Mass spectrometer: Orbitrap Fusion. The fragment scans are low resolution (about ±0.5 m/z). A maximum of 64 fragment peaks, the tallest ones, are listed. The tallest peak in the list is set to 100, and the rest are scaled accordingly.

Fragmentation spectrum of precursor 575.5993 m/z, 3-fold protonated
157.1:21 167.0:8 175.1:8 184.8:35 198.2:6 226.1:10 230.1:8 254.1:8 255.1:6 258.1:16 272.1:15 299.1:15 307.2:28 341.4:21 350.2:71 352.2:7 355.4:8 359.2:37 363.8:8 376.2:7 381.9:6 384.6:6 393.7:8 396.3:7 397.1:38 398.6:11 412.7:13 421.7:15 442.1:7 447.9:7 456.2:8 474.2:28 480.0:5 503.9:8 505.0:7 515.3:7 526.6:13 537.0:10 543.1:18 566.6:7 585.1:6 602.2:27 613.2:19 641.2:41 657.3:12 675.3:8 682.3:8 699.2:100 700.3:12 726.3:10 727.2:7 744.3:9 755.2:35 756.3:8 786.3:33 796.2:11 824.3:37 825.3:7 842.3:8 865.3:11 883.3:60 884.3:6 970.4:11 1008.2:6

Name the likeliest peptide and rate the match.
(+229.16)-S(+79.97)PFNSPSPQDSPR, high, 99%

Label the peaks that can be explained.
157.1 -> y1-18, 175.1 -> y1, 254.1 -> y2-18, 272.1 -> y2, 350.2 -> y6^2+, 359.2 -> y3, 384.6 -> y7-18^2+, 393.7 -> y7^2+, 396.3 -> b2-98, 397.1 -> b1, 421.7 -> b5^2+ or b6-98^2+, 442.1 -> y8^2+, 456.2 -> y4-18, 474.2 -> y4, 585.1 -> y5-17, 602.2 -> y5, 613.2 -> a3, 641.2 -> b3, 657.3 -> b4-98, 699.2 -> y6, 700.3 -> y6 isotope, 744.3 -> b5-98, 755.2 -> b4, 756.3 -> b4 isotope, 786.3 -> y7, 824.3 -> b5-18, 842.3 -> b5, 865.3 -> y8-18, 883.3 -> y8, 884.3 -> y8 isotope, 970.4 -> y9

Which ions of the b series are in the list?
b1, b3, b4 and b5.